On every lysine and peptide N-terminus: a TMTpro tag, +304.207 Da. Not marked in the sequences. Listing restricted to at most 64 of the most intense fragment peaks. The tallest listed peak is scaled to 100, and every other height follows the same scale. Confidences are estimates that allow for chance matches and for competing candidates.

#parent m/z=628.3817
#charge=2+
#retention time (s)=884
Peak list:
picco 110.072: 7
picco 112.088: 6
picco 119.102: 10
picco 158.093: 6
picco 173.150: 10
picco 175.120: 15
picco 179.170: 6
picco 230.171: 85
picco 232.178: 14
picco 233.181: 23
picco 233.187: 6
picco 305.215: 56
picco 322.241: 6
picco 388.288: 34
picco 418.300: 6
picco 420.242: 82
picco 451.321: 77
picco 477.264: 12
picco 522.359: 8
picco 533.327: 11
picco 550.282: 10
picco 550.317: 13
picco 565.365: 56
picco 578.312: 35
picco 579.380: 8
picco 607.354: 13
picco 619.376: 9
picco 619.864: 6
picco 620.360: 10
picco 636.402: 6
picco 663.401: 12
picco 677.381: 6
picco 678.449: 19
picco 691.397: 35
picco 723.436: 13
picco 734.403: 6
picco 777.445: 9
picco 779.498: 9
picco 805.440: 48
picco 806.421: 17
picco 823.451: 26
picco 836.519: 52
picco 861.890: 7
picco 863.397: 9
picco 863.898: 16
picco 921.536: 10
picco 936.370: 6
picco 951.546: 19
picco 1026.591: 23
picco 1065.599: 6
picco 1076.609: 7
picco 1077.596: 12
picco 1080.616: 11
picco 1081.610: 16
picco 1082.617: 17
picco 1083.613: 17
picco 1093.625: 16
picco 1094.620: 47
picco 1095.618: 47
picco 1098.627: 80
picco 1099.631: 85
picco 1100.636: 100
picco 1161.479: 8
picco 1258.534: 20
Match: VESGGAK - 0.90
Mods: only the fixed ones; Theoretical neutral mass: 1254.7429 Da; Mass error: +4.7 ppm; Matched intensity: 18%; From protein: Protein CASC3 (Casc3, Q8K3W3); Observed mass: 1254.749 Da; Order not fixed by the main ion series: V1-E2
Annotation: 451.321 = y1, 305.215 = tag ion, 805.440 = b6, 723.436 = y5, 533.327 = b2, 620.360 = b3, 619.376 = p-H2O^2, 777.445 = a6, 579.380 = y3, 522.359 = y2, 636.402 = y4, 619.864 = p-NH3^2, 677.381 = b4, 734.403 = b5

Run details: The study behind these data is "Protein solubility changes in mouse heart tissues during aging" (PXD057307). Derived from Mus musculus. Recorded for this sample: material: heart tissue; fraction: 31. Enzymatic digestion was performed using trypsin. Acquired on Q Exactive HF with HCD.